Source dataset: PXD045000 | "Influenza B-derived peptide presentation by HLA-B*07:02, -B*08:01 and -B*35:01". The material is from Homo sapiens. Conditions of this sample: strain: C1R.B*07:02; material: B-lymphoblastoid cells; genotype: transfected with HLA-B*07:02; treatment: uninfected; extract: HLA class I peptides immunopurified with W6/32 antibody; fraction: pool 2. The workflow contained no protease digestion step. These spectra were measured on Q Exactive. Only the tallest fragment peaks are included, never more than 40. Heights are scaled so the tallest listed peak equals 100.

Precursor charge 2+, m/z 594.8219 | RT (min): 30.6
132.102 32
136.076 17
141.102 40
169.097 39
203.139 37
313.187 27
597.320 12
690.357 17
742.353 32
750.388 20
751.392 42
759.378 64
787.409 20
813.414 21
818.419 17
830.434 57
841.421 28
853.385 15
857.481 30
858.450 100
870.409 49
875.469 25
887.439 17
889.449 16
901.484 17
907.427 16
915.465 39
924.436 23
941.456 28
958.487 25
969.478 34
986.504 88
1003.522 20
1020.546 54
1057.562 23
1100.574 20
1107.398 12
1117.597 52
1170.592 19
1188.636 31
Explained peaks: 132.102: y1; 203.139: y2; 857.481: y8; 1020.546: y9; 1117.597: y10; 169.097: b2; 759.378: b7; 858.450: b8; 986.504: b9; 313.187: y3-H2O; 1003.522: y9-NH3; 1100.574: y10-NH3; 742.353: b7-NH3; 841.421: b8-NH3; 969.478: b9-NH3; 141.102: a2; 1188.636: prec; 136.076: Y immonium
Best match: APYGKNQVQAL
Chance of being right: 0.99
Mods: none
Elemental formula: C53H85N15O16
Mass error: -0.5 ppm
Cleavages seen: 7 of 10
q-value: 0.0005
Protein match: DNA polymerase epsilon subunit 2 (POLE2, P56282)
Protein's organism: Homo sapiens
Order not shown by the fragments: G4-Q7